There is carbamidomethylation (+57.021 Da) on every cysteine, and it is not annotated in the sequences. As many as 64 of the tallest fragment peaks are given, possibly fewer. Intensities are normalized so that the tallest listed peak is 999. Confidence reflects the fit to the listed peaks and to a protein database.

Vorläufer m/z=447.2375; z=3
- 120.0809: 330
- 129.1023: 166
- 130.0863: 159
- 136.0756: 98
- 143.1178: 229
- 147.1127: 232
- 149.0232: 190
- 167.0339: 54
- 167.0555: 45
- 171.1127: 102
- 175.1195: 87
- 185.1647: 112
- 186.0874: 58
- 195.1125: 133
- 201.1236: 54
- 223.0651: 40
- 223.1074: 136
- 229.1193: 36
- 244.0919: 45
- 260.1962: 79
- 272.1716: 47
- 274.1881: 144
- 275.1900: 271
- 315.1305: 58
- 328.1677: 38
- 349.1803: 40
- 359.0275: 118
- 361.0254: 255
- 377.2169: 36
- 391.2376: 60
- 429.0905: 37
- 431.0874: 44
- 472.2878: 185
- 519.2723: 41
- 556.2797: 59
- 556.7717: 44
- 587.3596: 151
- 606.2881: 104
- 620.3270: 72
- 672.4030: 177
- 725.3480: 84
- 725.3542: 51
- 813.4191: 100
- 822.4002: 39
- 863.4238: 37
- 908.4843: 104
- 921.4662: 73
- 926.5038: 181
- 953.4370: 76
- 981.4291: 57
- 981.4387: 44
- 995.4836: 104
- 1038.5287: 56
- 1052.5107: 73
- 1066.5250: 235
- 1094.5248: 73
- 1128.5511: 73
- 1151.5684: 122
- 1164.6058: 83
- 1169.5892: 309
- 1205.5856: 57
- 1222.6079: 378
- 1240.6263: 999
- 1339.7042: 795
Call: not identified

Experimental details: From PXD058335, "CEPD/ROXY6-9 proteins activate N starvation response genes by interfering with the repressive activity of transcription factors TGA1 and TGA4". Organism(s): Arabidopsis thaliana. Experimental condition: strain: Col-0; material: root; treatment: biotin 150 µM, 1 h; extract: streptavidin pull-down of biotinylated proteins. The proteins underwent trypsin digestion. Mass spectrometer: Q Exactive HF. These are deconvoluted peaks, so an ion of higher charge, the precursor included, can appear at its 1+ m/z.